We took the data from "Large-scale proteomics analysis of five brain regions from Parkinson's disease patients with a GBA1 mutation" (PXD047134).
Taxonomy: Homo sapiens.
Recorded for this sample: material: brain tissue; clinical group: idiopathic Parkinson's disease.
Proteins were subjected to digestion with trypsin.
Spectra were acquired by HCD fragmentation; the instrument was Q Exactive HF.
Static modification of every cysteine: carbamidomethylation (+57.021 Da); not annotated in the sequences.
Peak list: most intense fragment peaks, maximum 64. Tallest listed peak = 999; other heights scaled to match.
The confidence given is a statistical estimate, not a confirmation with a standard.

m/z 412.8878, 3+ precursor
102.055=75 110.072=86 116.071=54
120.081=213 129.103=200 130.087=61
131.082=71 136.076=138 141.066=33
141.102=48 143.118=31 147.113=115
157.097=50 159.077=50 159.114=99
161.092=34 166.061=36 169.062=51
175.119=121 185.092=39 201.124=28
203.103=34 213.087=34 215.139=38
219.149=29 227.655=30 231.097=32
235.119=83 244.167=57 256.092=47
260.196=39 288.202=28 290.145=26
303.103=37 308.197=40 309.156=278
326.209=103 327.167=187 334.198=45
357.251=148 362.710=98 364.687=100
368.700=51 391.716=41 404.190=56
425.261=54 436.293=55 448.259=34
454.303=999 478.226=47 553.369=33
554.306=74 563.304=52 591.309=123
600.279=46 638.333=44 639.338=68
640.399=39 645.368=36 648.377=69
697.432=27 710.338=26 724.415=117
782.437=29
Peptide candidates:
1. TGTETVFEKPK	80%
Peak labels: y1 at 147.11; y2 at 244.17; y5 at 648.38; b2 at 159.08; y1-H2O at 129.10; y1-NH3 at 130.09; b2-H2O at 141.07; a2 at 131.08; imm(E) at 102.06; imm(F) at 120.08
Likely co-fragmented peptide: EGSVPPLK, charge 2, m/z 413.74; its peaks: y2 at 260.20; y3 at 357.25; y4 at 454.30; y5 at 553.37; y6 at 640.40